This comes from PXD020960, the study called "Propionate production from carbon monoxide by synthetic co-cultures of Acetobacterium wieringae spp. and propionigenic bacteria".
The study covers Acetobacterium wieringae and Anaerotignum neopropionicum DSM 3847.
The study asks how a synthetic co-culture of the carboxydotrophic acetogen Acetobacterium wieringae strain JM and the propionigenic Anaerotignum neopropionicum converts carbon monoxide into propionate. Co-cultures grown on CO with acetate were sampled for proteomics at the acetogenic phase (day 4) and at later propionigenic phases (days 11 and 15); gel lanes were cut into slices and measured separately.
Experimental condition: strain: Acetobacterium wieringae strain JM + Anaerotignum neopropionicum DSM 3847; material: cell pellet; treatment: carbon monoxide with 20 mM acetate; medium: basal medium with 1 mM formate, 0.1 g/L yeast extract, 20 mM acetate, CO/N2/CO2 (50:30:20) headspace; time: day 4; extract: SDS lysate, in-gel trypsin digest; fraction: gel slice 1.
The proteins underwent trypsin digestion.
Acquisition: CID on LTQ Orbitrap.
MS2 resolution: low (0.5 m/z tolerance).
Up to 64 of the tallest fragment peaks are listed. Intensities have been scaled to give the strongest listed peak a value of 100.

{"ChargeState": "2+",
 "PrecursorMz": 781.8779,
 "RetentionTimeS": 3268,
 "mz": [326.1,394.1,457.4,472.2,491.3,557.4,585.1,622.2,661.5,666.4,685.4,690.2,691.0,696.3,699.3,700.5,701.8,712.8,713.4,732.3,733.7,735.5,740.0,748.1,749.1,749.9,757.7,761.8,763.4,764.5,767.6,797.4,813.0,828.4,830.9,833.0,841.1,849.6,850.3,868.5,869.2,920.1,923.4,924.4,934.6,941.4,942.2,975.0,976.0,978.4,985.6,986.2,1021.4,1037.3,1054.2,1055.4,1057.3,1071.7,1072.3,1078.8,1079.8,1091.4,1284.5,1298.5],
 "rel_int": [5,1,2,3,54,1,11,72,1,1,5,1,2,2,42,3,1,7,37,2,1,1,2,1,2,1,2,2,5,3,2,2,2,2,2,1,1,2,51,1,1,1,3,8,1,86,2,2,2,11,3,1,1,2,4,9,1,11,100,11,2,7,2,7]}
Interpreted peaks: y4 491.3, y5 +M 622.2, y7 +DI 850.3, y8 +Q 978.4, y9 +L 1091.4, b4 472.2, b5 +L 585.1, b6 +Q 713.4, b8 +DI 941.4, b9 +M 1072.3, b11 +PE 1298.5, b3-NH3 326.1, b6-NH3 696.3, b8-H2O 923.4, b8-NH3 924.4, b9-H2O 1054.2, b9-NH3 1055.4, a6 685.4, b8 iso1 942.2
Peptide: DINELQDIMPEVF
ID confidence: 99%
PTMs: none
Elemental formula: C69H107N15O24S
Theoretical neutral mass: 1561.7334 Da
Precursor error: +5.0 ppm
Matched intensity: 77%
Bond coverage: 6 of 12
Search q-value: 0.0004
Neutral mass: 1561.741 Da